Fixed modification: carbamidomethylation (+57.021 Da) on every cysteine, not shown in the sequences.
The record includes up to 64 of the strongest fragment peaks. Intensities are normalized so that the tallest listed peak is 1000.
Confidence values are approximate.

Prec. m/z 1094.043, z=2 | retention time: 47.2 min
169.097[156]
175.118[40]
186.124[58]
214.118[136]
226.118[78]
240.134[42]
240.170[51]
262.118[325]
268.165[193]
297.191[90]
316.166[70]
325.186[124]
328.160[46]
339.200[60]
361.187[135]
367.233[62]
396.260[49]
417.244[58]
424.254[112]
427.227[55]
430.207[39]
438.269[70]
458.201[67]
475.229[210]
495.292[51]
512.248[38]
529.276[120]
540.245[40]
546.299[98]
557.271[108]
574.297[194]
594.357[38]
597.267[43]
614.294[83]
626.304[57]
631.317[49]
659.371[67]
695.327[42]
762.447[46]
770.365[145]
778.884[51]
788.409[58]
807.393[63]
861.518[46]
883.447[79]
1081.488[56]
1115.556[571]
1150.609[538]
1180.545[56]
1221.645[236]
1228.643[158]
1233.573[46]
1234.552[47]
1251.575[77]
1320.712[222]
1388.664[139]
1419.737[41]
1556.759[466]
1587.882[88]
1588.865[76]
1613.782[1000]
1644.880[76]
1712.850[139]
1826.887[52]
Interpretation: FNVNVGPACLPTEELELER (firm, 99%)
Mods: only the fixed ones
Chemical formula: C95H151N25O32S
Source protein: Peptidase S1 domain-containing protein (NEZAVI_LOCUS7034, A0A9P0H897)
Protein positions: 145-163
Species: Nezara viridula
Order not shown by the fragments: F1-N2, P7-A8, P11-E13, L15-E16, L17-E18
Interpreted peaks:
169.097[156] int PA
175.118[40] y1
186.124[58] int NV-CO
214.118[136] int NV
226.118[78] int GPA
240.134[42] ?
240.170[51] ?
262.118[325] b2
268.165[193] ?
297.191[90] ?
316.166[70] ?
325.186[124] int VGPA
328.160[46] int NVN
339.200[60] ?
361.187[135] b3
367.233[62] ?
396.260[49] ?
417.244[58] y3
424.254[112] ?
427.227[55] int NVNV
430.207[39] ?
438.269[70] ?
458.201[67] b4-NH3
475.229[210] b4
495.292[51] ?
512.248[38] ?
529.276[120] ?
540.245[40] ?
546.299[98] a5
557.271[108] b5-NH3
574.297[194] b5
594.357[38] ?
597.267[43] ?
614.294[83] b6-NH3
626.304[57] ?
631.317[49] b6
659.371[67] y5
695.327[42] ?
762.447[46] ?
770.365[145] y13-NH3++
778.884[51] y13++
788.409[58] y6
807.393[63] y14++
861.518[46] ?
883.447[79] ?
1081.488[56] ?
1115.556[571] y9
1150.609[538] ?
1180.545[56] ?
1221.645[236] ?
1228.643[158] y10
1233.573[46] ?
1234.552[47] ?
1251.575[77] ?
1320.712[222] ?
1388.664[139] y11
1419.737[41] ?
1556.759[466] y13
1587.882[88] ?
1588.865[76] ?
1613.782[1000] y14
1644.880[76] ?
1712.850[139] y15
1826.887[52] y16

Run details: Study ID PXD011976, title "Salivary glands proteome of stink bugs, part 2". Sample from Nezara viridula. Experimental condition: material: salivary glands; sex and stage: mature female; extract: soluble protein extract, trypsin digest. The protease used was trypsin. Measured on Q Exactive Plus.